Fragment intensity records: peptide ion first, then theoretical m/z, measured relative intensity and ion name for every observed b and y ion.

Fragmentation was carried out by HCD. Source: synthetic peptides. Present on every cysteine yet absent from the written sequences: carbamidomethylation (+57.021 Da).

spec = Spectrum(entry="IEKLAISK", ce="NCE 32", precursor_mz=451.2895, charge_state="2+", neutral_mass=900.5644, msms=[
    (147.1128, 19, "y1"),
    (234.1448, 42, "y2"),
    (243.1339, 34, "b2"),
    (330.2262, 15, "y6++"),
    (347.2289, 18, "y3"),
    (371.2289, 10, "b3"),
    (394.7475, 10, "y7++"),
    (418.2660, 35, "y4"),
    (484.3130, 8, "b4"),
    (531.3501, 56, "y5"),
    (555.3501, 17, "b5"),
    (659.4450, 100, "y6"),
    (668.4341, 6, "b6"),
    (788.4876, 69, "y7")
])

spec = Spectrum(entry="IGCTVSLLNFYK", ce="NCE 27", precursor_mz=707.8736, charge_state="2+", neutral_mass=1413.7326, msms=[
    (147.1128, 8, "y1"),
    (171.1128, 10, "b2"),
    (310.1761, 15, "y2"),
    (331.1435, 32, "b3"),
    (432.1911, 8, "b4"),
    (457.2445, 12, "y3"),
    (531.2595, 8, "b5"),
    (571.2875, 26, "y4"),
    (618.2916, 2, "b6"),
    (622.8208, 18, "y10++"),
    (651.3315, 1, "y11++"),
    (684.3715, 26, "y5"),
    (731.3756, 3, "b7"),
    (797.4556, 19, "y6"),
    (844.4597, 1, "b8"),
    (884.4876, 100, "y7"),
    (983.5560, 42, "y8"),
    (1084.6038, 40, "y9"),
    (1105.5710, 2, "b10"),
    (1244.6344, 7, "y10"),
    (1301.6559, 27, "y11")
])

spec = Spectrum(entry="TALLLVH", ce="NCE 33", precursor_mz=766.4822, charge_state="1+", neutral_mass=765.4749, msms=[
    (156.0768, 86, "y1"),
    (173.0921, 17, "b2"),
    (255.1452, 62, "y2"),
    (286.1761, 85, "b3"),
    (368.2292, 26, "y3"),
    (399.2602, 100, "b4"),
    (481.3133, 12, "y4"),
    (512.3442, 43, "b5"),
    (611.4127, 13, "b6")
])

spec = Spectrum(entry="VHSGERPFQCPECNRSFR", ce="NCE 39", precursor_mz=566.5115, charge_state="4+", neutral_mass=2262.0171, msms=[
    (175.1190, 28, "y1"),
    (237.1346, 36, "b2"),
    (322.1874, 7, "y2"),
    (409.2194, 6, "y3"),
    (420.2007, 12, "y6++"),
    (533.2484, 17, "y8++"),
    (585.2719, 7, "y13+++"),
    (613.2637, 9, "y9++"),
    (628.2860, 5, "y14+++"),
    (647.2932, 18, "y15+++"),
    (647.9529, 6, "b16+++"),
    (648.3011, 4, "b11++"),
    (676.3039, 100, "y16+++"),
    (721.9902, 7, "y17+++"),
    (750.8271, 4, "y11++"),
    (799.3536, 38, "y12++"),
    (1065.4894, 3, "y8")
])

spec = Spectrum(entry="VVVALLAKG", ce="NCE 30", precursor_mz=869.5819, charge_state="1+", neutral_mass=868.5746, msms=[
    (199.1441, 14, "b2"),
    (204.1343, 13, "y2"),
    (275.1714, 14, "y3"),
    (298.2125, 49, "b3"),
    (369.2496, 95, "b4"),
    (388.2554, 28, "y4"),
    (482.3337, 100, "b5"),
    (501.3395, 19, "y5"),
    (572.3766, 11, "y6"),
    (595.4178, 43, "b6"),
    (666.4549, 17, "b7"),
    (671.4450, 9, "y7"),
    (794.5499, 5, "b8")
])

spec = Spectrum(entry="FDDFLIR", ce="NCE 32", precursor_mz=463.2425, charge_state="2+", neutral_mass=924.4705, msms=[
    (175.1190, 26, "y1"),
    (263.1026, 27, "b2"),
    (288.2030, 15, "y2"),
    (378.1296, 23, "b3"),
    (401.2871, 27, "y3"),
    (548.3555, 60, "y4"),
    (663.3824, 100, "y5"),
    (778.4094, 95, "y6")
])

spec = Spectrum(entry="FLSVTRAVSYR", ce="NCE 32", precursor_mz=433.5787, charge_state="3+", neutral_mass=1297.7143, msms=[
    (175.1190, 8, "y1"),
    (261.1598, 3, "b2"),
    (425.2143, 3, "y3"),
    (426.7379, 3, "y7++"),
    (476.2722, 6, "y8++"),
    (519.7881, 100, "y9++"),
    (524.2827, 2, "y4"),
    (576.3302, 29, "y10++"),
    (595.3198, 5, "y5")
])